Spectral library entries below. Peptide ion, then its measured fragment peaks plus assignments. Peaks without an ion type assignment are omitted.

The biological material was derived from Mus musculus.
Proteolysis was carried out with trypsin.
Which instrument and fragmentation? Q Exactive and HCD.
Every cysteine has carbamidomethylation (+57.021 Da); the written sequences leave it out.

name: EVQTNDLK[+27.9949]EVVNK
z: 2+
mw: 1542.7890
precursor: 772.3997
mass: [129.102, 130.087, 147.113, 201.124, 211.108, 216.098, 228.133, 229.118, 244.130, 261.156, 270.182, 339.167, 343.164, 357.179, 360.227, 385.211, 440.221, 459.293, 499.254, 588.337, 649.344, 744.429, 972.543, 1086.582, 1187.625]
ab: [999, 122, 351, 832, 323, 168, 207, 123, 145, 846, 86, 386, 104, 356, 404, 102, 98, 128, 398, 407, 302, 295, 140, 329, 553]
ion: ["y1-H2O", "y1-NH3", "y1", "a2", "b2-H2O", "TN internal", "VQ internal", "b2", "y2-NH3", "y2", "LK[+27.9949] internal", "b3-H2O", "NDL internal", "b3", "y3", "DLK[+27.9949] internal", "b4-H2O", "y4", "NDLK[+27.9949] internal", "y5", "y11-H2O^2", "y6", "y8", "y9", "y10"]
Chance of being right: 90%

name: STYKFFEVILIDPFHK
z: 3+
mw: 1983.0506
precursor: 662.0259
mass: [147.113, 189.087, 199.181, 217.134, 227.177, 245.129, 266.161, 284.172, 285.135, 292.164, 334.140, 382.187, 424.186, 431.241, 497.215, 510.285, 523.255, 528.293, 552.279, 609.305, 627.311, 643.318, 756.404, 774.383, 869.490, 903.421, 982.569, 1002.482, 1115.573]
ab: [59, 61, 179, 96, 85, 62, 163, 326, 52, 79, 46, 134, 86, 83, 58, 87, 49, 999, 86, 82, 92, 286, 333, 90, 403, 360, 147, 339, 131]
ion: ["y1", "b2", "IL-CO internal", "PF-CO internal", "IL internal", "PF internal", "y2-H2O", "y2", "FH internal", "YK internal", "b3-H2O", "PFH internal", "FFE internal", "y3", "DPFH internal", "y4-H2O", "FFEV internal", "y4", "KFFE internal", "b5-H2O", "b5", "y5", "y6", "b6", "y7", "b7", "y8", "b8", "b9"]
Chance of being right: 99%